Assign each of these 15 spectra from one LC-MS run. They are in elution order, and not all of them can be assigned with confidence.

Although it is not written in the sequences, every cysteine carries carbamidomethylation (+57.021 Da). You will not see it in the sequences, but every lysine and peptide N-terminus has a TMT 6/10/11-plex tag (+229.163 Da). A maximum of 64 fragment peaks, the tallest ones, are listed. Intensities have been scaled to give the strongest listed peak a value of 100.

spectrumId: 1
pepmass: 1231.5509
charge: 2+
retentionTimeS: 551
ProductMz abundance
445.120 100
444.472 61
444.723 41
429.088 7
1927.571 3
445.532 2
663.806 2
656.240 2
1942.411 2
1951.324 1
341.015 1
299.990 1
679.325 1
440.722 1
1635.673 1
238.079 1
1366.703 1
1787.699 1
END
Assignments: -
Candidate sequences: unknown

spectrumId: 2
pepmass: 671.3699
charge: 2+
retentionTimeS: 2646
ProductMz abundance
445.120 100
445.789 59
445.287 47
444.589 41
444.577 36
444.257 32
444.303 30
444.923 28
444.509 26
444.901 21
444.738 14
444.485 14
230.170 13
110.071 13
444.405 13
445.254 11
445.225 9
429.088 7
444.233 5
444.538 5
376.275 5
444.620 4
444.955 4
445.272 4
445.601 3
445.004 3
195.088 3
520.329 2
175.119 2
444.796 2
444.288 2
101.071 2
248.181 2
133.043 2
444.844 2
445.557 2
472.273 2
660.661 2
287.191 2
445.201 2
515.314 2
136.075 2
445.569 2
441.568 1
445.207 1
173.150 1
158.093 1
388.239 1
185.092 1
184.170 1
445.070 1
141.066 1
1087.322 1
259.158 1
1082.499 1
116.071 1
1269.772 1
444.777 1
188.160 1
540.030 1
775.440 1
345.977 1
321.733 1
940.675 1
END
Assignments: -
Candidate sequences: no peptide assigned

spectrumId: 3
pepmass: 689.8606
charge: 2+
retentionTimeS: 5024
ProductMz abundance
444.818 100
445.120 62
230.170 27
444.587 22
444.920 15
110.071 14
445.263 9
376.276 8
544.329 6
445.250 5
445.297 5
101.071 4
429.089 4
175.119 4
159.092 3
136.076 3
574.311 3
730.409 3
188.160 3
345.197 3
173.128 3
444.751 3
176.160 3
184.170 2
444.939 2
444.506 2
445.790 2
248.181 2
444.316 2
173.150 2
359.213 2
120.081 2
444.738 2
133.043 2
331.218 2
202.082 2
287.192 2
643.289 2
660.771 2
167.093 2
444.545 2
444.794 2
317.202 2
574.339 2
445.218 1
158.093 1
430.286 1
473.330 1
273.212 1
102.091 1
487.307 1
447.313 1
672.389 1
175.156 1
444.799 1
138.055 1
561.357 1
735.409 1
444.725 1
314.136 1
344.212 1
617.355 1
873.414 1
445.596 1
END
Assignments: -
Candidate sequences: not identified

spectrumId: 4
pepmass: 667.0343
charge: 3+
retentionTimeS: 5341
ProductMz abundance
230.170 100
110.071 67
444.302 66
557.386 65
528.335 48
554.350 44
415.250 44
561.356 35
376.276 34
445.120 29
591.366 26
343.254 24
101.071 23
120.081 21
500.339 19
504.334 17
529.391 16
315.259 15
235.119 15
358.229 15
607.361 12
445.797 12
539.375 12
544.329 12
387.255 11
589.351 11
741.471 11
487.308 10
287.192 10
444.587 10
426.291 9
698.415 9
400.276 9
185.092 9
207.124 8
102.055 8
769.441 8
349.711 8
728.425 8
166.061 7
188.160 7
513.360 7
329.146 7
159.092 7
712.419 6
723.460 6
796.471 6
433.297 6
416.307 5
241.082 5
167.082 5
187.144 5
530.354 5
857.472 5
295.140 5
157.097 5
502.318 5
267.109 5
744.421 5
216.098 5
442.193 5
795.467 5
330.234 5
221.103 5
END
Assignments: -
Candidate sequences: not identified

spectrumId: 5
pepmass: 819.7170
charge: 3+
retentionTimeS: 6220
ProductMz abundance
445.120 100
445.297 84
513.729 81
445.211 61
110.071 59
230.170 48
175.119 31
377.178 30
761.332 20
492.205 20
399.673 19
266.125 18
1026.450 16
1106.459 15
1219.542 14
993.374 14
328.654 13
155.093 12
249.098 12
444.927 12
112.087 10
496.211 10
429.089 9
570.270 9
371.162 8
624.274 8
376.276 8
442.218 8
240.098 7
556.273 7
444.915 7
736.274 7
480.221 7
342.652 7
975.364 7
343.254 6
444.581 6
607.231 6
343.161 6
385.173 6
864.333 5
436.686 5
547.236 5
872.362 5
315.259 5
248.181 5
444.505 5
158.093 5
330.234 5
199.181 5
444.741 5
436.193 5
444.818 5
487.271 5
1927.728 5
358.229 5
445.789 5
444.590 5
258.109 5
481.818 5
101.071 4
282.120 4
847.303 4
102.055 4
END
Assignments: -
Candidate sequences: no confident match

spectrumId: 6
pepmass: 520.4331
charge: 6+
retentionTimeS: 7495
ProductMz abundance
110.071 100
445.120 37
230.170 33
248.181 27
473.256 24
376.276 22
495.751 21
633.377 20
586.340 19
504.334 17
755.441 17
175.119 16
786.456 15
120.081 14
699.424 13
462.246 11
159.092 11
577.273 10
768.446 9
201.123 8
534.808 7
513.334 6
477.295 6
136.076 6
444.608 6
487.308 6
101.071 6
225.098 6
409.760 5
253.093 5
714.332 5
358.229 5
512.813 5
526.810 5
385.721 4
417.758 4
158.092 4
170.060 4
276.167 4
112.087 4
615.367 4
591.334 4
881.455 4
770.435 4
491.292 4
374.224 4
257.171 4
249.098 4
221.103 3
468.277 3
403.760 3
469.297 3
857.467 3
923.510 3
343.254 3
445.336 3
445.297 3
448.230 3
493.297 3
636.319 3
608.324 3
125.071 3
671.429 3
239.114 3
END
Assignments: -
Candidate sequences: none found

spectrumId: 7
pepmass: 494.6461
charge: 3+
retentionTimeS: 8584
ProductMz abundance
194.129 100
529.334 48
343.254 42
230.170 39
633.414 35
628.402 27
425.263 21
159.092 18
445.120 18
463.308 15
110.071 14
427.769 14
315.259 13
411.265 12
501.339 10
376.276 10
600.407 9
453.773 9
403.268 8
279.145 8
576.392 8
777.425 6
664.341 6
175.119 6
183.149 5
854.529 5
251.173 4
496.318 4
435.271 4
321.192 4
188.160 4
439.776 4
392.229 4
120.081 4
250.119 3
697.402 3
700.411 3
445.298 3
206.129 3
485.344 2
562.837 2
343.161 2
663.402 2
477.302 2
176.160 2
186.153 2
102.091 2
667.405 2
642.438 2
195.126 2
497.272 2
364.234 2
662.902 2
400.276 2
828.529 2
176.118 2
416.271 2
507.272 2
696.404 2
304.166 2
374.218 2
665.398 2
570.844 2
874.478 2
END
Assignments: -
Candidate sequences: unidentified

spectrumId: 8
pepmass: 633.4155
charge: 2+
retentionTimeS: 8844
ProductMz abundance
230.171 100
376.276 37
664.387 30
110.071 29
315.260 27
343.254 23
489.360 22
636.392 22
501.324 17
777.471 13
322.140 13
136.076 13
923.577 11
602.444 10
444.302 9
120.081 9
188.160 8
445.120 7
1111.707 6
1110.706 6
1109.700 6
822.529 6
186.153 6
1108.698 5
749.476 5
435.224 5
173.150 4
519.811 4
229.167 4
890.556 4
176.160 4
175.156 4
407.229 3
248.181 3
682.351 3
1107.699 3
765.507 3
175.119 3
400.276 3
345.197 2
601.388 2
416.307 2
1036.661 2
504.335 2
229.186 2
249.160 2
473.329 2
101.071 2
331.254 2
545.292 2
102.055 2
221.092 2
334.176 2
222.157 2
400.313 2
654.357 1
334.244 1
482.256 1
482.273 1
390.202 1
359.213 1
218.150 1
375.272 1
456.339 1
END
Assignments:
y1 +K	376.276
y2 +I	489.360
y3 +I	602.444
y4 +Y	765.507
y5 +G	822.529
y6 +T	923.577
b1 +I	343.254
b2 +T	444.302
b3 +G	501.324
b4 +Y	664.387
b5 +I	777.471
b6 +I	890.556
a1	315.260
a2	416.307
a3	473.329
a4	636.392
a5	749.476
internal GY	221.092
internal TGY	322.140
internal GYI	334.176
internal TGYI	435.224
immonium Y	136.076
whole tag	230.171
Candidate sequences: {"ITGYIIK": 0.85, "something unlisted": 0.15}
Precursor error: +0.3 ppm

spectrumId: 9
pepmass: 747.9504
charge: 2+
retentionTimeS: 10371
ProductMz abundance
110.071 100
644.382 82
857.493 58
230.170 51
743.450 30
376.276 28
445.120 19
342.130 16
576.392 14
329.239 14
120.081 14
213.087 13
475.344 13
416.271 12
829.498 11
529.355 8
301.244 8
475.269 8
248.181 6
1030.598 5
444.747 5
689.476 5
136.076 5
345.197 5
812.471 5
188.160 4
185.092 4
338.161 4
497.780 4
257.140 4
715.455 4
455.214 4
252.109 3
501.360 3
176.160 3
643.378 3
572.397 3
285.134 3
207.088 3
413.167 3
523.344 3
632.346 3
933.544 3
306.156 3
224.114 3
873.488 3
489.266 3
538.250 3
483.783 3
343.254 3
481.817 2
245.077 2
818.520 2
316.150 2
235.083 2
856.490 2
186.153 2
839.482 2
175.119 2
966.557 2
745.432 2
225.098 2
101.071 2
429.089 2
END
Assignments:
y1 +K	376.276
y2 +F	523.344
b1 +D	345.197
b4 +LSS	632.346
b5 +L	745.432
b6 +Q	873.488
immonium Q	101.071
immonium F	120.081
whole tag	230.170
Candidate sequences: {"DLSSLQVFK": 0.65, "something unlisted": 0.35}

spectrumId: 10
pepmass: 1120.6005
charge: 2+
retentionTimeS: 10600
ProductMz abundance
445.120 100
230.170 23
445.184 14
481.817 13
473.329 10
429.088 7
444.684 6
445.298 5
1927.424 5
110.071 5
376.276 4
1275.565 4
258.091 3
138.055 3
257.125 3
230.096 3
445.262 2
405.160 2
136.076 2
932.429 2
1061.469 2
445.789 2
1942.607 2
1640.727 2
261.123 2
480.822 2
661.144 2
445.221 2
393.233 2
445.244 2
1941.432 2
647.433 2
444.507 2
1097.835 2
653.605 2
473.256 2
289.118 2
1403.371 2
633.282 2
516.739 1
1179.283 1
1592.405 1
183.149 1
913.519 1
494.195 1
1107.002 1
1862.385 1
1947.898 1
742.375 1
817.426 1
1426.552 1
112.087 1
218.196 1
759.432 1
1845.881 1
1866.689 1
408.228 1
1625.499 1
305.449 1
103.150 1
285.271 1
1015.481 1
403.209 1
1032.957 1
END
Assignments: -
Candidate sequences: unidentified

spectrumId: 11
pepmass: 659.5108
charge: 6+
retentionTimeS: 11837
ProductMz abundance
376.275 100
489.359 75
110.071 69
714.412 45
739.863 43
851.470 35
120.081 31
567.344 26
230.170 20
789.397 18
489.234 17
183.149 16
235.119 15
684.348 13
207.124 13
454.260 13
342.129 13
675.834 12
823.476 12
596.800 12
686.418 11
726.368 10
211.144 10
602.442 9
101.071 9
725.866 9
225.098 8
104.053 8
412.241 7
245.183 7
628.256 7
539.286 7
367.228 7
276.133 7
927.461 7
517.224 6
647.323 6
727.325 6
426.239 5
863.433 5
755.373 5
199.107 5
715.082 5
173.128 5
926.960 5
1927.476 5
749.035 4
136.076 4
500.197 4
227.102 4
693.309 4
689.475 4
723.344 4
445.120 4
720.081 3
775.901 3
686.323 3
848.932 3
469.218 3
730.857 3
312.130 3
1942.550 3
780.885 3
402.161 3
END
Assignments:
y1 +K	376.275
y2 +L	489.359
y2++	245.183
y3 +L	602.442
y4 +S	689.475
b1 +H	367.228
b2 +S	454.260
b3 +L	567.344
b4 +F	714.412
b5 +H	851.470
b5++	426.239
b7++ +PE	539.286
b8++ +D	596.800
b9++ +T	647.323
b10++ +G	675.834
b11++ +Q	739.863
b12++ +V	789.397
b14++ +FQ	926.960
b11-H2O++	730.857
b12-NH3++	780.885
a4	686.418
a5	823.476
internal PL-CO	183.149
internal PE-CO	199.107
internal HP-CO	207.124
internal PL	211.144
internal SH	225.098
internal PE	227.102
internal HP	235.119
internal FQ	276.133
internal SHS	312.130
internal PED	342.129
internal DTGQ	402.161
internal HSFP	469.218
internal PLYD	489.234
internal PEDTG	500.197
internal PEDTGQ	628.256
internal PHPLYD	723.344
immonium Q	101.071
immonium M	104.053
immonium H	110.071
immonium F	120.081
immonium Y	136.076
whole tag	230.170
b14++ isotope	927.461
Candidate sequences: {"HSLFHPEDTGQVFQVSHSFPHPLYDMSLLK": 0.99}
Precursor error: +0.7 ppm

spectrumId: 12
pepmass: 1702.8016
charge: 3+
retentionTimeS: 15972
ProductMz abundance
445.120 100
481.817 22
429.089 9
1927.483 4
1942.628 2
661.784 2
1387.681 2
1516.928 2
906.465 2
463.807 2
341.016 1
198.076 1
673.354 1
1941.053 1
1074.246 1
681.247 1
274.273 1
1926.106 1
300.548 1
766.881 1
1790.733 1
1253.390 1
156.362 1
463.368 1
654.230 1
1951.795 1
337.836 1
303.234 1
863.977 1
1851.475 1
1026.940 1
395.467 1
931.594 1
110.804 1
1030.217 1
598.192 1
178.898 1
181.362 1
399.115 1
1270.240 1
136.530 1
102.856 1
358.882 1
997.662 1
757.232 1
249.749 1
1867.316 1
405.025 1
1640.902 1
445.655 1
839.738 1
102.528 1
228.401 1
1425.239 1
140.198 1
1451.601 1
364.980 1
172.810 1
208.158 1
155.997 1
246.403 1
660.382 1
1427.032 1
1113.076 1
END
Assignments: -
Candidate sequences: unassigned

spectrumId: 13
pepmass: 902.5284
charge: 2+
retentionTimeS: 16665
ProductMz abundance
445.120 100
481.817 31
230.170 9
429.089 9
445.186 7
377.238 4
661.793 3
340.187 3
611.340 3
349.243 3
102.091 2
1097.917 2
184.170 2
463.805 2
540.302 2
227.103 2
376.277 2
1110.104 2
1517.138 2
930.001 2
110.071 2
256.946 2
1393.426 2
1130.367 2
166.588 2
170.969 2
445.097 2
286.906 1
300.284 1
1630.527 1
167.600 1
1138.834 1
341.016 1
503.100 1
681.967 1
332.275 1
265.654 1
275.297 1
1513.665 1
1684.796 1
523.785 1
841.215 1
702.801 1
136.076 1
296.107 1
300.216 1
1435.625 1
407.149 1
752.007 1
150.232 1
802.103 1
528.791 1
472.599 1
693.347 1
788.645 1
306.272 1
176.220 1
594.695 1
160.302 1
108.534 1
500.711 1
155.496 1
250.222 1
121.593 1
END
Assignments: -
Candidate sequences: not identified

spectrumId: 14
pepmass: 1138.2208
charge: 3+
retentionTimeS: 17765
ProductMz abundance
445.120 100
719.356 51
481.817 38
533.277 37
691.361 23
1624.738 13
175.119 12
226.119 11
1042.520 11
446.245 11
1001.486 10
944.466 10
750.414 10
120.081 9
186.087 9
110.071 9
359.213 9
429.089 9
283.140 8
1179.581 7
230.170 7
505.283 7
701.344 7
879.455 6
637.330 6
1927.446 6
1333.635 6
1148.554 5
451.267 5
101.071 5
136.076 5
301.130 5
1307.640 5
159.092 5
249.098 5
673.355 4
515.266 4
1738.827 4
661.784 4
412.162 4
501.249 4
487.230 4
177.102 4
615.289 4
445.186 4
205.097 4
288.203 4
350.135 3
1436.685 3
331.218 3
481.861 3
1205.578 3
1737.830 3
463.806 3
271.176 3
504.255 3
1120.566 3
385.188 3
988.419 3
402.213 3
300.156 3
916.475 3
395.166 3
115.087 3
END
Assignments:
y1 +R	175.119
y2 +I	288.203
y3 +Y	451.267
y5 +GE	637.330
y6 +L	750.414
y7 +E	879.455
y8 +Y	1042.520
y9 +H	1179.581
y10 +Q	1307.640
y11 +E	1436.685
y13 +GM	1624.738
y14 +L	1737.830
b1 +E	359.213
b2 +S	446.245
b3 +S	533.277
b4 +W	719.356
b6 +PQ	944.466
b7 +G	1001.486
b8 +F	1148.554
b9 +G	1205.578
b10 +Q	1333.635
y2-NH3	271.176
b3-H2O	515.266
b4-H2O	701.344
a1	331.218
a3	505.283
a4	691.361
a6	916.475
a8	1120.566
internal GF-CO	177.102
internal QG	186.087
internal GF	205.097
internal PQ	226.119
internal PQG	283.140
internal ELG	300.156
internal HY	301.130
internal GEY	350.135
internal EQH	395.166
internal PQGFG	487.230
internal PQGFGQ	615.289
immonium Q	101.071
immonium H	110.071
immonium F	120.081
immonium Y	136.076
immonium W	159.092
whole tag	230.170
y14 isotope	1738.827
Candidate sequences: {"ESSWPQGFGQLTQLGMEQHYELGEYIR": 0.99}
Precursor error: +0.3 ppm

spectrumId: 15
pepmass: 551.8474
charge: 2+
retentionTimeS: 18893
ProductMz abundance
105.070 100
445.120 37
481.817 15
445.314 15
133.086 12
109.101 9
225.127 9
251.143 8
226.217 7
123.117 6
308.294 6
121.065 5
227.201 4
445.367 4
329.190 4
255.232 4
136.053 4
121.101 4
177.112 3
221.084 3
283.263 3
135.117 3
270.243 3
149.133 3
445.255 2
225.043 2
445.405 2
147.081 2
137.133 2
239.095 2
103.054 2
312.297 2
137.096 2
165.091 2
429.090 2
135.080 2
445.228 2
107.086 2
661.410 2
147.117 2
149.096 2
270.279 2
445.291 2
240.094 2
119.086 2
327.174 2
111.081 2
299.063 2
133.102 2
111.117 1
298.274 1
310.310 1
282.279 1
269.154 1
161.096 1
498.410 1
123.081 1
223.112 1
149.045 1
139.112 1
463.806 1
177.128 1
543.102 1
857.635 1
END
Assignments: -
Candidate sequences: no peptide assigned

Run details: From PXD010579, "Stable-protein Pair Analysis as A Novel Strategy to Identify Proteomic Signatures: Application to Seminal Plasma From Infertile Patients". The sample under study is from Homo sapiens. Cell-free seminal plasma; reduction with TCEP, alkylation with IAA, acetone precipitation, trypsin digestion; TMT 10-plex labelling, C18 clean-up; nano-LC C18 320 min gradient on LTQ-Orbitrap Velos, positive mode, top-50 HCD MS2. Recorded for this sample: material: seminal plasma. Proteins were cut into peptides with trypsin. The instrument in this experiment was LTQ Orbitrap Velos; ions were fragmented by HCD.